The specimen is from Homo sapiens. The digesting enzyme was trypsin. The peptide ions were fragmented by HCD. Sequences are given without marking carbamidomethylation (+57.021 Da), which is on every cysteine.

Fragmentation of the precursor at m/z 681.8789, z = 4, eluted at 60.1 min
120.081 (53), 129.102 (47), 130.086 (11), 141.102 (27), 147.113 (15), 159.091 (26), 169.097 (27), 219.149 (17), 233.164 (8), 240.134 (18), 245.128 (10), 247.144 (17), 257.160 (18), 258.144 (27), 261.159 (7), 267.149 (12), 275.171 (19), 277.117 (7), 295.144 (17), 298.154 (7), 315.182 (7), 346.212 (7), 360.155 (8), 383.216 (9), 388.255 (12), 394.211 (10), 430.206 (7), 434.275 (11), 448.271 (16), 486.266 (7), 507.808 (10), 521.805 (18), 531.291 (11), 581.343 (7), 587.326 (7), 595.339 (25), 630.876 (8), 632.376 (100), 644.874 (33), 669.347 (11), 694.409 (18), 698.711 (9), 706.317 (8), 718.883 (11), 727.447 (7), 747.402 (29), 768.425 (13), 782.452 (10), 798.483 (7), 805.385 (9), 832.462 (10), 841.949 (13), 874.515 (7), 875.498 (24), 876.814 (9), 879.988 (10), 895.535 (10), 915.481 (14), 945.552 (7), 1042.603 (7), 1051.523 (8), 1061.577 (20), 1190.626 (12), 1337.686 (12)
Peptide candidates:
* PAAKKSAQLFFVVFEWKDPFIQK (prob. 99%)
Modifications: none | Theoretical neutral mass: 2723.4839 Da | Precursor mass error: +0.9 ppm | Backbone bonds with an ion: 16 of 22 | From protein: Proton-activated chloride channel (PACC1, Q9H813) | Protein positions: 272-294 | Measured neutral mass: 2723.486 Da | Order taken from the database: P1-A2, K4-Q8, P19-F20
Peak identities:
y1: 147.11
y2: 275.17
y3: 388.26
y5: 632.38
y6: 747.40
y7: 875.50
y8: 1061.58
y8^2+: 531.29
y9: 1190.63
y10: 1337.69
y10^2+: 669.35
y11^2+: 718.88
y13^2+: 841.95
y14^2+: 915.48
b2: 169.10
b3: 240.13
b8: 782.45
b9: 895.54
b9^2+: 448.27
b10: 1042.60
b10^2+: 521.81
b11^2+: 595.34
b12^2+: 644.87
b13^2+: 694.41
b15^2+: 832.46
y1-18: 129.10
y1-17: 130.09
y2-18: 257.16
y2-17: 258.14
b8-17^2+: 383.22
a2: 141.10
internal-FV-28: 219.15
internal-LF-28: 233.16
internal-PF: 245.13
internal-FV: 247.14
internal-LF: 261.16
internal-FF-28: 267.15
internal-FE: 277.12
internal-FF: 295.14
internal-WK: 315.18
internal-FVV: 346.21
internal-DPF: 360.16
internal-FFV: 394.21
internal-WKD: 430.21
immonium F: 120.08
immonium W: 159.09